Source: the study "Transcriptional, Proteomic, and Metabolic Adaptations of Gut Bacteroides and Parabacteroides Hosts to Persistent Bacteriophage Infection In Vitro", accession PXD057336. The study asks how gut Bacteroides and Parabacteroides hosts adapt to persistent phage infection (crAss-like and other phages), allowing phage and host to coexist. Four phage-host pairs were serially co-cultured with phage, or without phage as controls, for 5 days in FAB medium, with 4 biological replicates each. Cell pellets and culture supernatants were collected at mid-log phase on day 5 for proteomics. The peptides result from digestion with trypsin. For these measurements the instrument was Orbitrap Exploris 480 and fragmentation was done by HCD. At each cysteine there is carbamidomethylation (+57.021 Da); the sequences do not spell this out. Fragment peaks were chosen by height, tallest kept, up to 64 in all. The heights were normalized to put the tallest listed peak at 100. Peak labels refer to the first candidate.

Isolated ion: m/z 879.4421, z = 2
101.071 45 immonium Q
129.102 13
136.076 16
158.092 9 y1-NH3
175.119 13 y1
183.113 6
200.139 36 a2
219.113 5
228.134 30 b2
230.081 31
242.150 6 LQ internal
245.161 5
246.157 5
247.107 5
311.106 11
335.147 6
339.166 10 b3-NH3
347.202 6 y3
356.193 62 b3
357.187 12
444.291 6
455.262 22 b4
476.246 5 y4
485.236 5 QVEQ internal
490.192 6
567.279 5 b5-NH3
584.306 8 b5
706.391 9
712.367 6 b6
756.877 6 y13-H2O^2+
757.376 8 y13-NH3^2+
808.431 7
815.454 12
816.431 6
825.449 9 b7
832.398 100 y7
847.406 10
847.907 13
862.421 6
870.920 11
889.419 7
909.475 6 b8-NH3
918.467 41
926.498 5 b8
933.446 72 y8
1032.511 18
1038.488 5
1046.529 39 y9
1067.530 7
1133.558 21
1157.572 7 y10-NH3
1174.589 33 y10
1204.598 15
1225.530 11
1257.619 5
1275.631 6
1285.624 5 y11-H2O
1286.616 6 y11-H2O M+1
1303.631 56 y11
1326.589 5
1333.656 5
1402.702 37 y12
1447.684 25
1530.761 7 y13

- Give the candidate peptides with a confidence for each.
  NLQVEQLTPMQEATR (confidence 0.99)

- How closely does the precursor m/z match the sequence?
  Theory gives m/z 879.4462; the error is then -4.6 ppm.